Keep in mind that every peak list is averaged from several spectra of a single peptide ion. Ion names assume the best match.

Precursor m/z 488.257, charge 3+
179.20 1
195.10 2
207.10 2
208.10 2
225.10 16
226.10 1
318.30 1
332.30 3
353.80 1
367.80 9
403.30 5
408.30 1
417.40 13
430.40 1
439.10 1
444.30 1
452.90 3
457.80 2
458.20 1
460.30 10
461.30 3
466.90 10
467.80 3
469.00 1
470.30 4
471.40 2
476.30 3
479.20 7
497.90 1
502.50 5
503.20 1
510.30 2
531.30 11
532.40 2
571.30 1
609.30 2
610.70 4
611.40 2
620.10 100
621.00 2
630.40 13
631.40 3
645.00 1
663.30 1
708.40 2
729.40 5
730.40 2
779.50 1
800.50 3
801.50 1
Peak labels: {"403.30": "y_3+ +VER", "460.30": "y_4+ +G", "531.30": "y_5+ +A", "630.40": "y_6+ +V", "729.40": "y_7+ +V", "800.50": "y_8+ +A", "620.10": "y_12++", "225.10": "b_2+ +SH", "367.80": "b_7++", "417.40": "b_8++ +V", "466.90": "b_9++ +V", "502.50": "b_10++ +A", "461.30": "y_4+ iso1", "532.40": "y_5+ iso1", "631.40": "y_6+ iso1", "730.40": "y_7+ iso1", "801.50": "y_8+ iso1"}
Putative peptide: SHPFGHAVVAGVER (0.99)
Chemical formula: C65H99N21O18
Theoretical neutral mass: 1461.7477 Da
Intensity explained: 76%
Bond coverage: 7 of 13

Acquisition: Source species: Schizosaccharomyces pombe. The data were collected using CID fragmentation. Fragment m/z values are accurate only to about 0.5.